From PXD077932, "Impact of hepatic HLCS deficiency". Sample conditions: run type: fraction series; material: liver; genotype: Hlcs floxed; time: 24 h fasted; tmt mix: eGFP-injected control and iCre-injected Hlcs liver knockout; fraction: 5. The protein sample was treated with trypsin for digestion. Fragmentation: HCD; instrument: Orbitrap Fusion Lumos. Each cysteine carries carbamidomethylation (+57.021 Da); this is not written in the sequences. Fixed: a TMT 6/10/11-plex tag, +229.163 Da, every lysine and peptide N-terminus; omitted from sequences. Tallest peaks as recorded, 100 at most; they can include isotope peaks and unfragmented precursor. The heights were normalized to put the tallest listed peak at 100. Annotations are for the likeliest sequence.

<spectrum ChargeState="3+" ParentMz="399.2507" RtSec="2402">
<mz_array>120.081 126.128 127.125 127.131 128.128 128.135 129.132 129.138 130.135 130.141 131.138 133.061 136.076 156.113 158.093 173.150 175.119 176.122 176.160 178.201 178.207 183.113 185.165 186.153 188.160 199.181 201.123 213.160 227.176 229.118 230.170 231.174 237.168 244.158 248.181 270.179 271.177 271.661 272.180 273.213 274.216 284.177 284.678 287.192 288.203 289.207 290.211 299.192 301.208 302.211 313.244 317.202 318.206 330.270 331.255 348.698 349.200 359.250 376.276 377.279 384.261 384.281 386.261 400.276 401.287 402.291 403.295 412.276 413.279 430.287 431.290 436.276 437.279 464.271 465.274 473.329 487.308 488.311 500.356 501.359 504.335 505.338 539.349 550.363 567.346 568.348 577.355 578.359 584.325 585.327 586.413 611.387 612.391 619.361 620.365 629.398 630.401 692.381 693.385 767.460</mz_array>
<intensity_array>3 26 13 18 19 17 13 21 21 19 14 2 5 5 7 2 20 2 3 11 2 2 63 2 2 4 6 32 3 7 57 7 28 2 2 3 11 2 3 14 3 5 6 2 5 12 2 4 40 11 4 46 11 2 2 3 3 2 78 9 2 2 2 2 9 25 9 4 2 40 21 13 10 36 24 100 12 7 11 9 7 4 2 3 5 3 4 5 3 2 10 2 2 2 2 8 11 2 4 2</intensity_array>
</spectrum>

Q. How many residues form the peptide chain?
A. Length: 8 residues.

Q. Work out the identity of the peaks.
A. 175.119 [y1], 288.203 [y2], 401.287 [y3], 500.356 [y4], 629.398 [y5], 317.202 [b1], 430.287 [b2], 567.346 [b3], 284.177 [b3^2], 348.698 [b4^2], 158.093 [y1-17], 271.177 [y2-17], 384.261 [y3-17], 611.387 [y5-18], 412.276 [b2-18], 289.207 [a1], 402.291 [a2], 539.349 [a3], 230.170 [tag ion], 126.128 [reporter ion], 127.125 [reporter ion], 127.131 [reporter ion], 128.128 [reporter ion], 128.135 [reporter ion], 129.132 [reporter ion], 129.138 [reporter ion], 130.135 [reporter ion], 130.141 [reporter ion], 131.138 [reporter ion], 176.122 [y1 iso1], 231.174 [tag ion iso1], 272.180 [y2-17 iso1], 290.211 [a1 iso1], 318.206 [b1 iso1], 349.200 [b4^2 iso1], 403.295 [a2 iso1], 413.279 [b2-18 iso1], 431.290 [b2 iso1], 568.348 [b3 iso1]

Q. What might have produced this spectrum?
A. SIHEVILR
P(correct): 0.99

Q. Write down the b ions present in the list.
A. b1, b2, b3 and b4.

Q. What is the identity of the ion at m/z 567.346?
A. m/z 567.346 is b3: the first 3 residues (SIH), charge 1+.